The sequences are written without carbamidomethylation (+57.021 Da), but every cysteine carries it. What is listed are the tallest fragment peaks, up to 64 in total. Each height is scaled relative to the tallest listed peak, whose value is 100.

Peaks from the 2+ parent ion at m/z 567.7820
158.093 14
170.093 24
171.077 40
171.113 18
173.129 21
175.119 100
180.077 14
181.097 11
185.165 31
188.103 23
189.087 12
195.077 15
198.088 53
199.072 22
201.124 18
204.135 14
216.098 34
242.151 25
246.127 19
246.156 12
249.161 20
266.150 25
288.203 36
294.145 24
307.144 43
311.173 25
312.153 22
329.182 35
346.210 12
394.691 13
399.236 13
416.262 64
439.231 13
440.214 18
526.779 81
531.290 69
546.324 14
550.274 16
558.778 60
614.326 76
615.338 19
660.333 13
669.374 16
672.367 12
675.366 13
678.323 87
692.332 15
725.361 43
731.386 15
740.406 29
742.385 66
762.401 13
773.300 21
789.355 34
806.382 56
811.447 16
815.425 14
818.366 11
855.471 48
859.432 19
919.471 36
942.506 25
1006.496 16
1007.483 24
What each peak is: 175.119 -> y1; 288.203 -> y2; 416.262 -> y3; 531.290 -> y4; 266.150 -> y4^2; 678.323 -> y5; 806.382 -> y6; 919.471 -> y7; 1006.496 -> y8; 216.098 -> b2; 329.182 -> b3; 158.093 -> y1-17; 399.236 -> y3-17; 614.326 -> y5-64; 742.385 -> y6-64; 789.355 -> y6-17; 394.691 -> y6-18^2; 855.471 -> y7-64; 942.506 -> y8-64; 198.088 -> b2-18; 199.072 -> b2-17; 311.173 -> b3-18; 312.153 -> b3-17; 439.231 -> b4-18; 440.214 -> b4-17; 188.103 -> a2; 558.778 -> precursor-18^2; 173.129 -> internal SL-28; 201.124 -> internal SL; 242.151 -> internal LQ
Rank 1: QSLQM(ox)DQIR
Certainty: very strong, 99%
Also possible: -
Formula: C45H79N15O17S | Monoisotopic mass: 1133.5499 Da | Backbone bonds with an ion: 8 of 8 | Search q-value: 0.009 | Neutral mass: 1133.549 Da

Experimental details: Cleaved with trypsin. Spectrometer: Q Exactive.